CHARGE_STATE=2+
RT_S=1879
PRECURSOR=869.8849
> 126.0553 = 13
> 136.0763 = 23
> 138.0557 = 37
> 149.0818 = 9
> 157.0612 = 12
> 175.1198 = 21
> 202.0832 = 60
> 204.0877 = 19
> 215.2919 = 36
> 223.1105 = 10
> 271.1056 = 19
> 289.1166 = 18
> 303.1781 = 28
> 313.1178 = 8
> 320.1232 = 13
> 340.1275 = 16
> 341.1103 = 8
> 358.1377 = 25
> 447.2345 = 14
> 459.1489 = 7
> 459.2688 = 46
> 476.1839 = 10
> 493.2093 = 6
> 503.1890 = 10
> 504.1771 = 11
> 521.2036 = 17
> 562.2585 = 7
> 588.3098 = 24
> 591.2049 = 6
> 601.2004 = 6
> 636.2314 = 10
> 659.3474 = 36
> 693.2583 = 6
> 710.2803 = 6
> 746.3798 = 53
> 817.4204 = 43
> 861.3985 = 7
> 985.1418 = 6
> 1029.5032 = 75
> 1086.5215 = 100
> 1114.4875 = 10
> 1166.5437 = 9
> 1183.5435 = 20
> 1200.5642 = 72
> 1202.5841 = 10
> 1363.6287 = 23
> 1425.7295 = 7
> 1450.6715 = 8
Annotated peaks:
175.1198 y1 +R
303.1781 y2 +Q
459.2688 y4 +GV
588.3098 y5 +E
659.3474 y6 +A
746.3798 y7 +S
817.4204 y8 +A
1029.5032 y10 +PD
1086.5215 y11 +G
1200.5642 y12 +N
1363.6287 y13 +Y
1450.6715 y14 +S
202.0832 b2 +SN
289.1166 b3 +S
710.2803 b7
1183.5435 y12-NH3
271.1056 b3-H2O
358.1377 b4-H2O
521.2036 b5-H2O
636.2314 b6-NH3
693.2583 b7-NH3
136.0763 immonium Y
Top candidate: SNSSYNGPDASAEGVQR
Certainty: 0.99
Mods: none
Elemental formula: C69H107N23O30
Calculated mass: 1737.7554 Da
Backbone bonds with an ion: 13 of 16
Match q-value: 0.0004
Species: Plasmodium falciparum
Measured neutral mass: 1737.755 Da

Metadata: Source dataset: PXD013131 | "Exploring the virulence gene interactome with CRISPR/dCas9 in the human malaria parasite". The biological material was derived from Plasmodium falciparum 3D7. Conditions of this sample: strain: 3D7. Protease used: trypsin. Peptides were fragmented with HCD and the spectra were recorded on Q Exactive HF-X.